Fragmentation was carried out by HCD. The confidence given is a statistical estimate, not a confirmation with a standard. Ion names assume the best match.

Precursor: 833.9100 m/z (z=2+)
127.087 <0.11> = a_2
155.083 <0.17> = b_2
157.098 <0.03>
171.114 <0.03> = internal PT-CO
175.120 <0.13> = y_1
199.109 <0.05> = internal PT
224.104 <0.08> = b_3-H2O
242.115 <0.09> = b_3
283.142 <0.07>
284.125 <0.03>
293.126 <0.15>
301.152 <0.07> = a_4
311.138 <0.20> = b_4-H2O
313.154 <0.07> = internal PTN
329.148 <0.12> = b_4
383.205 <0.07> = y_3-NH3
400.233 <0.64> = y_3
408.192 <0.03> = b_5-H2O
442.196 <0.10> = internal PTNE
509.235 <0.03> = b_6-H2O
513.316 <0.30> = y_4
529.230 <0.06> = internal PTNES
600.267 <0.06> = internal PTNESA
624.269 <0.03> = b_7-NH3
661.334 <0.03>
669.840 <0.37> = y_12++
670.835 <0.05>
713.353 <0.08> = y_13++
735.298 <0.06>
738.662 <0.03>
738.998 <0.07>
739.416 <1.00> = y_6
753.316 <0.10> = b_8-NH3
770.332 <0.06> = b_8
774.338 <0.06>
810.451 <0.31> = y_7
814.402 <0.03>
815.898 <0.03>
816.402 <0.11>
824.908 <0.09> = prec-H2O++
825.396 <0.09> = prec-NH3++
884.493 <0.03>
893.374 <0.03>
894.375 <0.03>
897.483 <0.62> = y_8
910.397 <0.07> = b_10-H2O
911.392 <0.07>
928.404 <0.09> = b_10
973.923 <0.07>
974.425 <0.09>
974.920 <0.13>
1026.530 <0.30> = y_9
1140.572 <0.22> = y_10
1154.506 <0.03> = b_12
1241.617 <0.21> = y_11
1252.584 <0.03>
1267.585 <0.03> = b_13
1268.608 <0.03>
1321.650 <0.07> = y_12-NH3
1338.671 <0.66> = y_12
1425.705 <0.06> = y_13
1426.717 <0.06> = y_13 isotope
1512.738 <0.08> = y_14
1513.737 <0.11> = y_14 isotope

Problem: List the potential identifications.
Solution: {"GPSSPTNESAPELPQR": 0.99}

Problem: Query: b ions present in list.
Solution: b2, b3, b4, b8, b10, b12 and b13.

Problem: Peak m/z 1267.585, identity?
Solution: The ion b_13 accounts for m/z 1267.585: the first 13 residues (GPSSPTNESAPEL), charge 1+.

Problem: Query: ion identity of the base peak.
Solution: The identity of the m/z 739.416 peak is y_6: the last 6 residues (PELPQR), charge 1+.